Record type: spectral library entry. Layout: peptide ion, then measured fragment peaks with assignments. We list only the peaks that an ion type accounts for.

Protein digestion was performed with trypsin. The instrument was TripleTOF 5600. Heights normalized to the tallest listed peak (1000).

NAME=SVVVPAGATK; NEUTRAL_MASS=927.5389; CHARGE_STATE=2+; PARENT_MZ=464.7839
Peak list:
72.080 | 31 imm(V); 159.110 | 200 a2+; 226.121 | 30 internal PAG; 248.162 | 33 y2+; 268.168 | 20 b3-H2O+; 286.182 | 224 b3+;
297.156 | 67 internal PAGA; 376.224 | 43 y4+; 385.247 | 18 b4+; 526.292 | 36 y6-H2O+; 544.310 | 1000 y6+; 625.376 | 21 y7-H2O+;
643.380 | 325 y7+; 742.447 | 488 y8+
//
Certainty: secure

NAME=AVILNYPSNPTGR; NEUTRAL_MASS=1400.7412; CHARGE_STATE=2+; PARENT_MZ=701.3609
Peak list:
70.067 | 35 imm(P); 72.082 | 44 imm(V); 86.098 | 557 imm(L/I); 143.116 | 72 a2+; 171.110 | 269 b2+; 278.117 | 41 internal NY;
284.197 | 401 b3+; 341.221 | 122 internal ILN; 430.232 | 121 y4+; 494.305 | 56 b5-NH3+; 674.386 | 39 b6+; 711.323 | 40 y7-NH3+;
728.375 | 1000 y7+; 891.432 | 234 y8+; 988.410 | 46 y9-NH3+; 1005.489 | 278 y9+; 1101.517 | 40 y10-NH3+; 1118.555 | 139 y10+;
1231.667 | 39 y11+
//
Certainty: secure

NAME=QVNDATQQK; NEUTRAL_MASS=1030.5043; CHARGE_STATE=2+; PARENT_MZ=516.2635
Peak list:
84.080 | 132 imm(K-NH3); 101.069 | 219 a1+; 129.101 | 131 y1-H2O+; 147.108 | 183 y1+; 200.144 | 125 a2+; 210.123 | 187 b2-H2O+;
211.103 | 131 b2-NH3+; 228.130 | 353 b2+; 257.164 | 179 y2-H2O+; 258.143 | 290 y2-NH3+; 275.177 | 254 y2+; 325.147 | 282 b3-NH3+;
386.203 | 152 y3-NH3+; 403.242 | 129 y3+; 439.184 | 280 b4-H2O+; 440.170 | 437 b4-NH3+; 440.196 | 142 b4-H2O+ isotope; 504.281 | 620 y4+;
507.257 | 552 parent-H2O++; 507.759 | 917 parent-NH3++; 575.315 | 201 y5+; 690.350 | 299 y6+; 787.356 | 198 y7-NH3+; 804.383 | 1000 y7+
//
Certainty: secure

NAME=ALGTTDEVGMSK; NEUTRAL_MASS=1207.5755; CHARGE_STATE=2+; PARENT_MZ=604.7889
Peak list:
72.082 | 62 imm(V); 74.061 | 58 imm(T); 86.097 | 573 imm(L/I); 157.132 | 1000 a2+; 185.127 | 513 b2+; 234.145 | 220 y2+;
242.149 | 158 b3+; 245.077 | 49 internal DE; 343.200 | 49 b4+; 346.121 | 51 internal TDE; 365.181 | 92 y3+; 422.199 | 453 y4+;
504.219 | 72 y10-NH3++; 521.269 | 229 y5+; 632.307 | 54 y6-H2O+; 650.322 | 122 y6+; 765.356 | 146 y7+; 866.398 | 496 y8+;
967.461 | 85 y9+; 1006.461 | 133 y10-H2O+; 1024.476 | 902 y10+; 1120.534 | 66 y11-NH3+
//
Certainty: secure

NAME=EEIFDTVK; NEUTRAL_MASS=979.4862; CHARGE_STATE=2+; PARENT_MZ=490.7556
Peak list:
72.082 | 16 imm(V); 84.045 | 45 imm(E-H2O); 86.097 | 453 imm(L/I); 102.053 | 38 a1+; 120.080 | 119 imm(F); 129.101 | 29 y1-H2O+;
130.085 | 23 y1-NH3+; 147.117 | 26 y1+; 231.094 | 108 a2+; 233.162 | 27 internal IF-CO; 241.079 | 148 b2-H2O+; 246.180 | 59 y2+;
259.088 | 101 b2+; 261.154 | 22 internal IF; 346.139 | 61 internal FDT-H2O; 347.224 | 86 y3+; 354.168 | 86 b3-H2O+; 364.148 | 65 internal FDT;
376.181 | 14 internal IFD; 417.209 | 19 y7-H2O++; 444.241 | 23 y4-H2O+; 462.255 | 411 y4+; 463.212 | 20 internal FDTV; 591.300 | 23 y5-H2O+;
609.318 | 1000 y5+; 722.407 | 440 y6+; 851.437 | 15 y7+
//
Certainty: secure

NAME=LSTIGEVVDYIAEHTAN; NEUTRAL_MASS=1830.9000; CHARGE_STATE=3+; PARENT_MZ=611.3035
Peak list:
72.081 | 469 imm(V); 86.098 | 1000 imm(L/I); 110.068 | 91 imm(H); 133.058 | 324 y1+; 136.075 | 646 imm(Y); 183.111 | 95 b2-H2O+;
279.093 | 95 internal DY; 284.159 | 212 b3-H2O+; 314.167 | 129 internal VVD; 397.239 | 122 b4-H2O+; 424.200 | 89 y4-H2O+; 442.211 | 117 y4+;
571.242 | 112 y5+; 601.326 | 102 b6+; 605.312 | 102 parent-H2O+++; 625.271 | 117 y6-NH3+; 642.281 | 631 y6+; 700.380 | 131 b7+;
737.372 | 102 y7-H2O+; 755.367 | 184 y7+; 757.386 | 106 y14-NH3++; 901.416 | 123 y8-NH3+; 914.472 | 179 b9+; 918.436 | 89 y8+;
1033.429 | 92 y9+; 1059.572 | 90 b10-H2O+
//
Certainty: secure